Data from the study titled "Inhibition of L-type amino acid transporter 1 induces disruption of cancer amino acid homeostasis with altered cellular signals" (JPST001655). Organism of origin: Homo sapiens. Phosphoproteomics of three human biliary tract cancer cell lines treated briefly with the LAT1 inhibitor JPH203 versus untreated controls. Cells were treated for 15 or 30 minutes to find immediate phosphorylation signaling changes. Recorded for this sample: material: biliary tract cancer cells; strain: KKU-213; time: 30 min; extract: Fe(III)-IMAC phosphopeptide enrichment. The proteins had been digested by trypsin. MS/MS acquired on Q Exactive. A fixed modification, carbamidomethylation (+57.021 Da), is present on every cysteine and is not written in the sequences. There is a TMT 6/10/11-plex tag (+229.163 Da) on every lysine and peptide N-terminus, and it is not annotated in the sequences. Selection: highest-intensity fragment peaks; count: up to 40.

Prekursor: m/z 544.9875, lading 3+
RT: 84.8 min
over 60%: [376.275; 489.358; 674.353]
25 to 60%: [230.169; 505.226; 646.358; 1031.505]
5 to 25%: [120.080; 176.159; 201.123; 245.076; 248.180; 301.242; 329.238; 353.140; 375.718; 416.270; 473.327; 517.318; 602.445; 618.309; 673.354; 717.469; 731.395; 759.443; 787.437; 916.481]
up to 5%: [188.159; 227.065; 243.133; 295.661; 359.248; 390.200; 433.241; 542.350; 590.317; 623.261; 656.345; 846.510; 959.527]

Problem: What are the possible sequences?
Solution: VSEEIEDIIK, probability 99%

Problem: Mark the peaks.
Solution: 376.275 is y1 | 489.358 is y2 | 602.445 is y3 | 717.469 is y4 | 846.510 is y5 | 329.238 is b1 | 416.270 is b2 | 674.353 is b4 | 787.437 is b5 | 916.481 is b6 | 1031.505 is b7 | 359.248 is y1-NH3 | 656.345 is b4-H2O | 301.242 is a1 | 517.318 is a3 | 646.358 is a4 | 759.443 is a5 | 227.065 is internal ED-H2O | 243.133 is internal EI | 245.076 is internal ED | 230.169 is intact tag

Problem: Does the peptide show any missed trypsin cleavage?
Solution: None.